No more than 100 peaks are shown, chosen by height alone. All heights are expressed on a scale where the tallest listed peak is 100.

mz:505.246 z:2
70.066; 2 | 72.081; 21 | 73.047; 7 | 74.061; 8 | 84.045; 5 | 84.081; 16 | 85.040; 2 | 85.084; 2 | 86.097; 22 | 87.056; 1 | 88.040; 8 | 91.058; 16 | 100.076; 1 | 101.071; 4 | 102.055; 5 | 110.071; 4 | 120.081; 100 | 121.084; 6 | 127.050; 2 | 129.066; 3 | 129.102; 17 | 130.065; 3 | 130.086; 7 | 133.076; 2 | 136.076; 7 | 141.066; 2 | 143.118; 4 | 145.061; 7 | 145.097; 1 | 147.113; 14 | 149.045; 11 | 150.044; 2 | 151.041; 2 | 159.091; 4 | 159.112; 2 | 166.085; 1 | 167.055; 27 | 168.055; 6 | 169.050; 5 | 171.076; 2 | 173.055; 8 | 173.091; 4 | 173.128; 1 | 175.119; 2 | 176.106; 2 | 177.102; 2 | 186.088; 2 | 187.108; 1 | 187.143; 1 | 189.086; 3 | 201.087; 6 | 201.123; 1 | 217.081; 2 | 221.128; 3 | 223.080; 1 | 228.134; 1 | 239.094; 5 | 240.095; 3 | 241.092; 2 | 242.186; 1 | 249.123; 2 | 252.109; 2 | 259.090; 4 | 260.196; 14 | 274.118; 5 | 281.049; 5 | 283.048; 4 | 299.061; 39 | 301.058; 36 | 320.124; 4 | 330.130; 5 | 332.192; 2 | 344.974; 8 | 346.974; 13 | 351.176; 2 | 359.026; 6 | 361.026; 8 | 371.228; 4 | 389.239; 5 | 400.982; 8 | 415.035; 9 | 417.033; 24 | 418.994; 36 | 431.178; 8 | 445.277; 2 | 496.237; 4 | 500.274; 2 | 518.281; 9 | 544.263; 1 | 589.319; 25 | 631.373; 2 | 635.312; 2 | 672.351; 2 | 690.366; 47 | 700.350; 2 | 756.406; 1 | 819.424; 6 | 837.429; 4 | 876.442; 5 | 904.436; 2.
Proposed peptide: DGFTAEELK, 99%
Molecular formula: C44H68N10O17
Bond coverage: 7 of 8
Measured neutral mass: 1008.477 Da
Residues the ladder does not order: D1-G2
Fragment ions:
- 147.113: y1
- 260.196: y2
- 389.239: y3
- 518.281: y4
- 589.319: y5
- 690.366: y6
- 837.429: y7
- 173.055: b2
- 320.124: b3
- 129.102: y1-H2O
- 130.086: y1-NH3
- 242.186: y2-H2O
- 371.228: y3-H2O
- 500.274: y4-H2O
- 672.351: y6-H2O
- 819.424: y7-H2O
- 876.442: y8-H2O
- 88.040: a1
- 145.061: a2
- 496.237: precursor-H2O^2
- 330.130: internal AEE
- 431.178: internal TAEE
- 74.061: immonium T
- 84.045: immonium E-H2O
- 84.081: immonium K-NH3
- 86.097: immonium L/I
- 102.055: immonium E
- 120.081: immonium F
- 85.084: immonium K-NH3+i
- 121.084: immonium F+i

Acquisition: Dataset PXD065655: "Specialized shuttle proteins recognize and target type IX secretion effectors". The specimen is from Flavobacterium johnsoniae. Experimental condition: strain: CJ1827 (streptomycin-resistant derivative of ATCC 17061); material: cell lysate; medium: Casitone Yeast Extract (CYE); extract: anti-GFP co-immunoprecipitation after DSSO cross-linking. Protein cleavage by trypsin. The instrument used was Q Exactive Plus. These are deconvoluted peaks, so an ion of higher charge, the precursor included, can appear at its 1+ m/z.